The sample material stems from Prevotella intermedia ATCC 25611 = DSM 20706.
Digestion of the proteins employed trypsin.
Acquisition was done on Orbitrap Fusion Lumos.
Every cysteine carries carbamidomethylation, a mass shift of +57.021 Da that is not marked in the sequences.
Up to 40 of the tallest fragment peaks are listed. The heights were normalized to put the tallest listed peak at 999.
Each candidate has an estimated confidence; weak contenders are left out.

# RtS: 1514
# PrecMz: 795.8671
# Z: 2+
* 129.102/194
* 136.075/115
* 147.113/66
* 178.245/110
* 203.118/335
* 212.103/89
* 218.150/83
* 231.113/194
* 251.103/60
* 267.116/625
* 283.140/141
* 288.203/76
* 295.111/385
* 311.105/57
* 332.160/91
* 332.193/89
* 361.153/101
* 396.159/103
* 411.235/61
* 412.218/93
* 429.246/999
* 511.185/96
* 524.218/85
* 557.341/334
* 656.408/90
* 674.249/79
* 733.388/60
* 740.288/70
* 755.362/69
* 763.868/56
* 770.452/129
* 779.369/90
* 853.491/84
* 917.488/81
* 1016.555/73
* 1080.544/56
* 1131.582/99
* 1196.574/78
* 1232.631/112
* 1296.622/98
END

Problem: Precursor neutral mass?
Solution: 1589.720 Da. Working: subtract the proton mass 1.00728 from the m/z, then multiply by 2.

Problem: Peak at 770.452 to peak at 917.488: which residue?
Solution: The observed gap, 147.036, agrees with the residue mass of methionine (M) with oxidation, 147.035.

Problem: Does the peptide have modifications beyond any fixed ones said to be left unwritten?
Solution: Yes. To report: oxidation on M1 and oxidation on M6.

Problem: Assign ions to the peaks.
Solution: 129.102: y1-H2O, 136.075: imm Y, 147.113: y1, 212.103: int PN, 218.150: y2, 231.113: b2-CH4SO, 267.116: a2, 283.140: int PNA, 295.111: b2, 311.105: int YM[Oxidation], 332.160: b3-CH4SO, 332.193: y3, 361.153: int M[Oxidation]NV, 396.159: b3, 411.235: y4-H2O, 412.218: y4-NH3, 429.246: y4, 511.185: b4, 524.218: int YM[Oxidation]NV, 557.341: y5, 656.408: y6, 674.249: b5, 763.868: parent-CH4SO(2+), 770.452: y7, 853.491: y8-CH4SO, 917.488: y8, 1016.555: y9-CH4SO, 1080.544: y9, 1131.582: y10-CH4SO, 1232.631: y11-CH4SO, 1296.622: y11

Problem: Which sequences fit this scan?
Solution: M[Oxidation]FTDYM[Oxidation]NVKPNAK [0.99]

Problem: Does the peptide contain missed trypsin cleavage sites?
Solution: No, none.

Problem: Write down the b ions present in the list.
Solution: b2, b3, b4 and b5.

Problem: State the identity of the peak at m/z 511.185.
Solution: m/z 511.185 is b4: the first 4 residues (MFTD), charge 1+.

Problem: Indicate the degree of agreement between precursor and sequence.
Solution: Theoretical m/z 795.8682; mass error -1.4 ppm.